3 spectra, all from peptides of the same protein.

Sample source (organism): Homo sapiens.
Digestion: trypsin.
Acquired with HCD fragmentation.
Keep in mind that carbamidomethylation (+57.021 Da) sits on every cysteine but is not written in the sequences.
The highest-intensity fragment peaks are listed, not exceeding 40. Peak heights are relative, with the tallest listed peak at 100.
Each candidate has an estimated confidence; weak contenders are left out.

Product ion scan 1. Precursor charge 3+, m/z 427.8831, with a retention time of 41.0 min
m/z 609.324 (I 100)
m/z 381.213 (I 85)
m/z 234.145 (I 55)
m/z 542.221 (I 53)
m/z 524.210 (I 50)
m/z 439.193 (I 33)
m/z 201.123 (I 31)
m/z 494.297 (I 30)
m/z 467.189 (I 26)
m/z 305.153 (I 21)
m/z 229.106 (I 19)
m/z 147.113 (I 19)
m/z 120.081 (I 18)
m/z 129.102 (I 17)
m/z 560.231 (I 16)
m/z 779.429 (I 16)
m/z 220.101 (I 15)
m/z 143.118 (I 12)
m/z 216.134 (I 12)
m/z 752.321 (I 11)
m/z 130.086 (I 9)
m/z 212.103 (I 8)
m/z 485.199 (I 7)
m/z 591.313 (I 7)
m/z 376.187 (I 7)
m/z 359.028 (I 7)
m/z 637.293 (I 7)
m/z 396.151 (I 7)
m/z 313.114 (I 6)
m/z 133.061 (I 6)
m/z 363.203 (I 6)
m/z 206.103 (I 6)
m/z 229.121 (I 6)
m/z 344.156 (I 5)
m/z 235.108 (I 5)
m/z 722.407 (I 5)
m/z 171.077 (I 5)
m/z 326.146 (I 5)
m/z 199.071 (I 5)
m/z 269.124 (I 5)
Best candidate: ESNTAGIDIFSK
How sure: very high, 99%
Labelled peaks:
ion	m/z
immonium F	120.081
y1-H2O	129.102
y1-NH3	130.086
y1	147.113
b2-H2O	199.071
y2-H2O	216.134
y2	234.145
internal FS	235.108
b3-H2O	313.114
internal NTAG	344.156
y3-H2O	363.203
internal DIF	376.187
y3	381.213
b5-H2O	485.199
y4	494.297
b6-H2O	542.221
b6	560.231
y5-H2O	591.313
y5	609.324
y6	722.407
y7	779.429

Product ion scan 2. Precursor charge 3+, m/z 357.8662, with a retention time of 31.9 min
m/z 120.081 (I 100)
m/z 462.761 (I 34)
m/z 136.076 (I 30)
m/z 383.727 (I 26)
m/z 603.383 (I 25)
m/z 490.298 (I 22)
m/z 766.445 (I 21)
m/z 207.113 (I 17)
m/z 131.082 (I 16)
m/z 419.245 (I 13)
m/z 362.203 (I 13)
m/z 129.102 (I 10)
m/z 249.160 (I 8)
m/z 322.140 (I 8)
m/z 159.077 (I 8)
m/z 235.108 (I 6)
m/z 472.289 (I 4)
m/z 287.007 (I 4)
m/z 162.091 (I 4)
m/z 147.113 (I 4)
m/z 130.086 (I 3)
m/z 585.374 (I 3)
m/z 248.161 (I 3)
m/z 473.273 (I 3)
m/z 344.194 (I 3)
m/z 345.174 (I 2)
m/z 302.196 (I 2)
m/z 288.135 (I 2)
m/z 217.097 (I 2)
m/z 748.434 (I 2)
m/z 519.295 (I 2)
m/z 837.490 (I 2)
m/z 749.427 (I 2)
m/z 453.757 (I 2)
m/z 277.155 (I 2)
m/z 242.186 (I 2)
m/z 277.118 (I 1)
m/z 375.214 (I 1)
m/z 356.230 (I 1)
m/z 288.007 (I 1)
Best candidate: FSAYIKNTK
How sure: very high, 99%
Labelled peaks:
ion	m/z
immonium F	120.081
y1-H2O	129.102
y1-NH3	130.086
internal SA-CO	131.082
immonium Y	136.076
y1	147.113
internal SA	159.077
a2	207.113
b2-H2O	217.097
b2	235.108
internal IK	242.186
y2	248.161
internal YI-CO	249.160
internal YI	277.155
b3-H2O	288.135
y5²⁺	302.196
internal SAY	322.140
y3-H2O	344.194
y3-NH3	345.174
internal IKN	356.230
y3	362.203
y6-NH3²⁺	375.214
y6²⁺	383.727
y7²⁺	419.245
y8-H2O²⁺	453.757
y8²⁺	462.761
y4-H2O	472.289
y4-NH3	473.273
y4	490.298
internal YIKN	519.295
y5-H2O	585.374
y5	603.383
y6-H2O	748.434
y6-NH3	749.427
y6	766.445
y7	837.490

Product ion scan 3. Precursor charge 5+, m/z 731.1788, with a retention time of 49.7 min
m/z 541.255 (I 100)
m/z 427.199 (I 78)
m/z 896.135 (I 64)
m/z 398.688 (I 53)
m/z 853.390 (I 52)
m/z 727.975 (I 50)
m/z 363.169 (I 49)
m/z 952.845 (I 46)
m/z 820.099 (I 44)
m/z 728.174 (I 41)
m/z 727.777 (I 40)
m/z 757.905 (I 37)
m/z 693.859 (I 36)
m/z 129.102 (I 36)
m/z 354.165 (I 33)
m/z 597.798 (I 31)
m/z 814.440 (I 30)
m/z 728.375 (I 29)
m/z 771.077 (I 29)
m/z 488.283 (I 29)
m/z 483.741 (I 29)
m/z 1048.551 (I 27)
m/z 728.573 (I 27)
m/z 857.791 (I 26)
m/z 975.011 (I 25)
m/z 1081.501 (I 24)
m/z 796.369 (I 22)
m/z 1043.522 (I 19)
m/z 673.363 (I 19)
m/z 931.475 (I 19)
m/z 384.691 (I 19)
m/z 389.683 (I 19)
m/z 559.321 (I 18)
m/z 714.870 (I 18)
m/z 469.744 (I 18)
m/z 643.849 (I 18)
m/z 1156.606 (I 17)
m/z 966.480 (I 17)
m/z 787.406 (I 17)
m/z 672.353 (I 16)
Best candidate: HRESNTAGIDIFSKFSAYIKNTKQQNNAALER
How sure: very high, 99%
Labelled peaks:
ion	m/z
b6-H2O²⁺	354.165
b6²⁺	363.169
b7-H2O²⁺	389.683
b7²⁺	398.688
b8²⁺	427.199
b9²⁺	483.741
y4	488.283
b10²⁺	541.255
y5	559.321
b11²⁺	597.798
y6	673.363
y12²⁺	693.859
precursor-NH3⁵⁺	727.777
precursor-NH3⁵⁺ iso1	727.975
precursor-NH3⁵⁺ iso2	728.174
precursor-NH3⁵⁺ iso3	728.375
y13²⁺	757.905
y20³⁺	771.077
y7	787.406
b7	796.369
y14²⁺	814.440
y21³⁺	820.099
b8	853.390
y22³⁺	857.791
y23³⁺	896.135
y25³⁺	952.845
b9	966.480
y17²⁺	975.011
y9	1043.522
y18²⁺	1048.551
b10	1081.501

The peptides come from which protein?
Chloride intracellular channel protein 5 (CLIC5, Q9NZA1).

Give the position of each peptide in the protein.
HRESNTAGIDIFSKFSAYIKNTKQQNNAALER (267-298), ESNTAGIDIFSK (269-280), FSAYIKNTK (281-289).

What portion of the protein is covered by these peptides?
Coverage 8% (32/410 residues).